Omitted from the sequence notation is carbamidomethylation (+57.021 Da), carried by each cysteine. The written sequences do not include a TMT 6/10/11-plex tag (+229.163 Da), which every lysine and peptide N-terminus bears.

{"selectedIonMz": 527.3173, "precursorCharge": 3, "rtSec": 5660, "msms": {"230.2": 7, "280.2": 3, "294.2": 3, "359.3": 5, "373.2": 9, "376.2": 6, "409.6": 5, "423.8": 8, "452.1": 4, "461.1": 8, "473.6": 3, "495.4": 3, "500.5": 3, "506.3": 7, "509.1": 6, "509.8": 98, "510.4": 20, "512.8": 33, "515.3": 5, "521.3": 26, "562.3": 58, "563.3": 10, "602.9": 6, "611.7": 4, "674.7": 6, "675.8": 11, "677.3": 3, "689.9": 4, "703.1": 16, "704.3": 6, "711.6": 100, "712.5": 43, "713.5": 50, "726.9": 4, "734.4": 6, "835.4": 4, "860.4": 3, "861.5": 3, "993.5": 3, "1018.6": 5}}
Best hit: KGTTGDWK
Conf.: 99%
Chemical formula: C63[13C]12H121N14[15N]3O19
Theoretical neutral mass: 1578.9338 Da
Error: -2.4 ppm
Share of listed intensity explained: 40%
Protein: Sulfotransferase 1A1 (Sult1a1, P17988)
Residues: 254-261
Taxon: Rattus norvegicus
Neutral mass: 1578.930 Da
Residues whose order the peaks leave open: G2-T3
Fragment matches:
b1++ 294.2
b3++ 373.2
y1+ 376.2
b4++ 423.8
b6++ 509.8
p-H2O+++ 521.3
y2+ 562.3
y2+ 13C 563.3
b7++ 602.9
y3+ 677.3
y4+ 734.4
y5+ 835.4
y7+ 993.5
b6+ 1018.6

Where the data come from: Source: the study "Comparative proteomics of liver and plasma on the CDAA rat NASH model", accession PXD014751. The sample comes from Rattus norvegicus. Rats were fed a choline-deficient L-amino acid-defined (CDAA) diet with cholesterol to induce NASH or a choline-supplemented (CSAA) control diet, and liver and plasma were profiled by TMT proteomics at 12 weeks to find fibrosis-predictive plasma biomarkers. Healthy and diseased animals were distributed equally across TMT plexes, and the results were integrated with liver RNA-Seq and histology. Conditions of this sample: strain: Han Wistar (RjHan:WI); time: 12 weeks on diet; diet: CDAA and CSAA animals mixed in one TMT plex. Protein cleavage by trypsin. These are CID spectra acquired on Orbitrap Fusion Lumos. Fragments were measured at unit resolution, so match them within 0.5 m/z.